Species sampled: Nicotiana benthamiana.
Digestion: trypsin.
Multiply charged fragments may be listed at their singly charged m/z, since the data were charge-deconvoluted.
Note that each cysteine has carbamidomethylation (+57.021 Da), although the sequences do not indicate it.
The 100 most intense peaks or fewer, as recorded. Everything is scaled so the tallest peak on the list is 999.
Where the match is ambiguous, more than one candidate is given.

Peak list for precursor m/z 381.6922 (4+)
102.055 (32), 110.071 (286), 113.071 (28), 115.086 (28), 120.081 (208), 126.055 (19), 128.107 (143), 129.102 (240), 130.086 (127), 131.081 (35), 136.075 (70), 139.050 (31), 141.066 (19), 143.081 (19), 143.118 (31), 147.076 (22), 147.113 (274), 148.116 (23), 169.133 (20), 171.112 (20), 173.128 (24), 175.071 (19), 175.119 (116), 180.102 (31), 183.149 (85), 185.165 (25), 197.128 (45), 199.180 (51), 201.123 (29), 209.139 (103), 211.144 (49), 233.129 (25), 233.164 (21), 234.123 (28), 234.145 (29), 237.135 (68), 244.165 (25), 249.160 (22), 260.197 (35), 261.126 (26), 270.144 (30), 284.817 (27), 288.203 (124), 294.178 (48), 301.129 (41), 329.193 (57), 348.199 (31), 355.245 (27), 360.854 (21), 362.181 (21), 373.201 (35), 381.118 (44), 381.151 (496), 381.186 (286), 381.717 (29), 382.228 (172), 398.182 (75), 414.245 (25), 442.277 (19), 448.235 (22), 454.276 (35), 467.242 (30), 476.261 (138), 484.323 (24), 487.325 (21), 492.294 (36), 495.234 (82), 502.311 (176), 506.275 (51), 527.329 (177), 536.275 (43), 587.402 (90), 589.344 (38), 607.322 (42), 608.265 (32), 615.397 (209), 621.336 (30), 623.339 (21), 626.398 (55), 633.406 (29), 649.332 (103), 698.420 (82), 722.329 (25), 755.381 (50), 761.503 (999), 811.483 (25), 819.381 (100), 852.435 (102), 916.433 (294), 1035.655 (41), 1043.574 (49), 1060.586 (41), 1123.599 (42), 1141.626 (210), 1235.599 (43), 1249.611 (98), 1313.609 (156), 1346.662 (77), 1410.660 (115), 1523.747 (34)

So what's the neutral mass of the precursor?
Computed: 1522.740 Da. Method: (m/z − 1.00728) × 4.

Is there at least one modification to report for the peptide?
Yes, this peptide carries oxidation on M10.

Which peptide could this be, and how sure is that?
LPPYHPPGSM(ox)HFK (confidence 0.95)

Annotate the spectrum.
147.113: y1 +K, 294.178: y2 +F, 722.329: y6, 819.381: y7 +P, 916.433: y8 +P, 1313.609: y11 +PYH, 1410.660: y12 +P, 211.144: b2 +LP, 129.102: y1-H2O, 130.086: y1-NH3, 755.381: y7-CH4SO, 852.435: y8-CH4SO, 1249.611: y11-CH4SO, 1346.662: y12-CH4SO, 183.149: a2, 1523.747: parent, 398.182: int. PYH, 495.234: int. PPYH, 110.071: H immonium, 120.081: F immonium, 136.075: Y immonium, 148.116: y1 13C

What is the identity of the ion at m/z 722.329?
The peak at m/z 722.329 is the ion y6, which here means the last 6 residues (GSMHFK), charge 1+.

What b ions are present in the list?
b2.